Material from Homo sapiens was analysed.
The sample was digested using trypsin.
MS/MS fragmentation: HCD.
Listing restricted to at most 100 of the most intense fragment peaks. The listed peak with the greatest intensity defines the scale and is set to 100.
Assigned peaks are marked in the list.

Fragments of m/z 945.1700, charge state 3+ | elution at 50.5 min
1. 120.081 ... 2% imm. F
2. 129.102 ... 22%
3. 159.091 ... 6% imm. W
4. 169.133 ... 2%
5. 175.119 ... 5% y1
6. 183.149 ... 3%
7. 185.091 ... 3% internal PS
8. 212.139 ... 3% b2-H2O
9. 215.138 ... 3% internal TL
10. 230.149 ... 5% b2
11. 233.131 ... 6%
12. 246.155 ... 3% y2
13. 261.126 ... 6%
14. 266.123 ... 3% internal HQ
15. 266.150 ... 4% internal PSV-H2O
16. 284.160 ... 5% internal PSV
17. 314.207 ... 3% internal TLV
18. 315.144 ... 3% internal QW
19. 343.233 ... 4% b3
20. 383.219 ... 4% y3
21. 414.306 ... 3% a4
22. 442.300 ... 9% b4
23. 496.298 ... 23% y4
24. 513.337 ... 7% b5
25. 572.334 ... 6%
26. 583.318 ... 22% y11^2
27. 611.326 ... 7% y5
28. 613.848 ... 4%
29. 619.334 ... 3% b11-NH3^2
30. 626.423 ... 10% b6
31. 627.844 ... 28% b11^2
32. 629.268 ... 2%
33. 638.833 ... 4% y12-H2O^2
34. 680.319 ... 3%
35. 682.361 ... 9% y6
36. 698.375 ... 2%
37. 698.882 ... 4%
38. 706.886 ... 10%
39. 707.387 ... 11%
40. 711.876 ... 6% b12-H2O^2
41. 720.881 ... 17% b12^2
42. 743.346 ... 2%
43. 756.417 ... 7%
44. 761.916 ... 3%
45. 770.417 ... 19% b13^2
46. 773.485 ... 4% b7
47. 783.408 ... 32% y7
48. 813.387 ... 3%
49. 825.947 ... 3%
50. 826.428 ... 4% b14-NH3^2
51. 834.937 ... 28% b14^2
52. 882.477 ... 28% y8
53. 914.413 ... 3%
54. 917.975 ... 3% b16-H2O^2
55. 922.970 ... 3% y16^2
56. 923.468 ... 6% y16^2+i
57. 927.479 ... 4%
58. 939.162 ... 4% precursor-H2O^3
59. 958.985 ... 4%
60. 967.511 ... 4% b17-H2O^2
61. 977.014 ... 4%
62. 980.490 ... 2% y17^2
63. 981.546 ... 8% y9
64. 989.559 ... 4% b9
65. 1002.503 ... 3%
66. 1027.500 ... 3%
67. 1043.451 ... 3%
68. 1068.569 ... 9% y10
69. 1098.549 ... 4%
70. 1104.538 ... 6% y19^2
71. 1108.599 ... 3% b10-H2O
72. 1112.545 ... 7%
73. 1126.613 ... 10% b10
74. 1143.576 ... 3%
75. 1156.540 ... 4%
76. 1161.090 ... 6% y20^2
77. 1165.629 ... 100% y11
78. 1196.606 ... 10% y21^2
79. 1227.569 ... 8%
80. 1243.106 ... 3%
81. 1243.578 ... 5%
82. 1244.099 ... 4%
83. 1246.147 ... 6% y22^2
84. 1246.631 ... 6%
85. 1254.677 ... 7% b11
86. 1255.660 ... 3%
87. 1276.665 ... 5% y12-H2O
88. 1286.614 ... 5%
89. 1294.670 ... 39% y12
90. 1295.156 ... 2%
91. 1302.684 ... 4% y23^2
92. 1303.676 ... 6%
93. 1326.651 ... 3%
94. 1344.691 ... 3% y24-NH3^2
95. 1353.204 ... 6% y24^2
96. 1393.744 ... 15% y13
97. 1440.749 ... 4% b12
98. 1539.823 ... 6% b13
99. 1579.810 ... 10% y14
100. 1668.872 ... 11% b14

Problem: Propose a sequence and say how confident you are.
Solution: KTLVALFTDHQWVEPSVVTADLHAR [0.99]

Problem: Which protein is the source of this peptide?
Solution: Neuroligin-3 (NLGN3, Q9NZ94), residues 472 to 496.